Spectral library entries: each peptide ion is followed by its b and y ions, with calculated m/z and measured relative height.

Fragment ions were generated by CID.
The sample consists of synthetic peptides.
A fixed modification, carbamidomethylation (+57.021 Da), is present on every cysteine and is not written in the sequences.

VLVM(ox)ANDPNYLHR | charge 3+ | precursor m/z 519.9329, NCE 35
156.593 1 y(2)^2
175.119 1 y(1)
213.135 16 y(3)^2
213.160 16 b(2)
294.666 1 y(4)^2
312.178 6 y(2)
312.228 6 b(3)
351.688 1 y(5)^2
400.214 76 y(6)^2
425.262 4 y(3)
457.728 2 y(7)^2
459.264 4 b(4)
514.749 1 y(8)^2
530.301 2 b(5)
550.268 10 y(9)^2
588.325 3 y(4)
623.785 33 y(10)^2
644.344 1 b(6)
673.320 100 y(11)^2
692.340 1 b(12)^2
702.368 1 y(5)
729.862 14 y(12)^2
759.371 19 b(7)
799.421 7 y(6)
856.423 1 b(8)
914.448 1 y(7)
970.466 1 b(9)
1028.491 1 y(8)
1099.528 1 y(9)
1133.530 1 b(10)
1246.614 1 b(11)

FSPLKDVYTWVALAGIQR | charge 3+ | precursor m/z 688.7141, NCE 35
235.108 1 b(2)
237.145 1 y(4)^2
287.173 1 b(5)^2
303.178 5 y(2)
329.206 1 y(6)^2
332.160 1 b(3)
364.724 2 y(7)^2
394.221 1 b(7)^2
414.259 2 y(8)^2
416.262 13 y(3)
445.245 2 b(4)
473.283 100 y(4)
507.298 2 y(9)^2
526.277 3 b(9)^2
544.320 34 y(5)
573.340 3 b(5)
619.316 10 b(10)^2
639.354 4 y(11)^2
657.404 22 y(6)
668.850 13 b(11)^2
704.369 18 b(12)^2
728.441 30 y(7)
760.911 14 b(13)^2
787.435 32 b(7)
796.430 56 b(14)^2
810.449 2 y(14)^2
824.940 13 b(15)^2
827.510 8 y(8)
881.482 9 b(16)^2
915.517 4 y(16)^2
945.512 13 b(17)^2
950.498 3 b(8)
1013.589 1 y(9)
1051.546 3 b(9)
1114.637 1 y(10)
1237.625 2 b(10)
1277.700 1 y(11)
1336.694 1 b(11)
1407.731 1 b(12)
1520.815 1 b(13)
1648.873 1 b(15)

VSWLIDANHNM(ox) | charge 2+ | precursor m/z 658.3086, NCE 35
187.108 1 b(2)
280.096 4 y(2)
359.135 1 y(6)^2
373.187 12 b(3)
415.677 1 y(7)^2
417.155 7 y(3)
472.219 2 y(8)^2
486.271 30 b(4)
518.764 1 b(9)^2
531.198 17 y(4)
565.258 58 y(9)^2
575.786 2 b(10)^2
599.355 31 b(5)
602.235 21 y(5)
608.774 4 y(10)^2
714.382 10 b(6)
717.262 100 y(6)
785.419 7 b(7)
830.346 86 y(7)
899.462 4 b(8)
943.430 26 y(8)
1036.521 8 b(9)
1129.510 4 y(9)
1150.564 8 b(10)
1216.542 1 y(10)

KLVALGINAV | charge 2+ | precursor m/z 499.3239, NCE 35
189.123 5 y(2)
242.186 3 b(2)
263.192 1 b(5)^2
303.166 21 y(3)
341.255 24 b(3)
348.244 1 b(7)^2
405.266 8 b(8)^2
412.292 19 b(4)
416.250 3 y(4)
440.784 100 b(9)^2
473.272 48 y(5)
525.376 76 b(5)
582.397 4 b(6)
586.356 13 y(6)
657.393 25 y(7)
695.481 47 b(7)
756.461 4 y(8)
809.524 19 b(8)
869.545 1 y(9)
880.561 29 b(9)

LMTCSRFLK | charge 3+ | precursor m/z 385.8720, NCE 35
147.113 5 y(1)
204.136 1 y(3)^2
245.132 10 b(2)
260.197 5 y(2)
282.187 1 y(4)^2
325.703 1 y(5)^2
346.180 3 b(3)
375.175 4 b(6)^2
405.718 2 y(6)^2
407.265 2 y(3)
448.710 3 b(7)^2
456.242 100 y(7)^2
505.252 4 b(8)^2
506.210 1 b(4)
521.762 34 y(8)^2
563.366 1 y(4)
593.242 1 b(5)
650.398 1 y(5)
749.343 1 b(6)
810.429 1 y(6)
896.412 1 b(7)
911.477 1 y(7)

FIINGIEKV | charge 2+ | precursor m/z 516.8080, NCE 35
246.181 6 y(2)
261.160 39 b(2)
273.168 1 y(5)^2
330.190 1 y(6)^2
374.244 9 b(3)
375.224 7 y(3)
386.732 4 y(7)^2
443.274 3 y(8)^2
458.269 26 b(8)^2
488.287 8 b(4)
488.308 8 y(4)
545.308 10 b(5)
545.329 10 y(5)
658.392 7 b(6)
659.372 31 y(6)
772.456 100 y(7)
787.435 15 b(7)
885.540 2 y(8)
915.530 10 b(8)

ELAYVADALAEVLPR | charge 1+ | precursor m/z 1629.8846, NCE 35
484.324 3 y(4)
576.303 1 b(5)
613.367 1 y(5)
647.340 1 b(6)
684.404 2 y(6)
762.367 1 b(7)
797.488 3 y(7)
833.404 3 b(8)
868.525 100 y(8)
946.488 2 b(9)
983.552 5 y(9)
1017.525 2 b(10)
1054.589 2 y(10)
1146.568 1 b(11)
1153.658 3 y(11)
1245.636 1 b(12)
1316.721 2 y(12)
1358.720 1 b(13)
1387.758 4 y(13)
1500.842 14 y(14)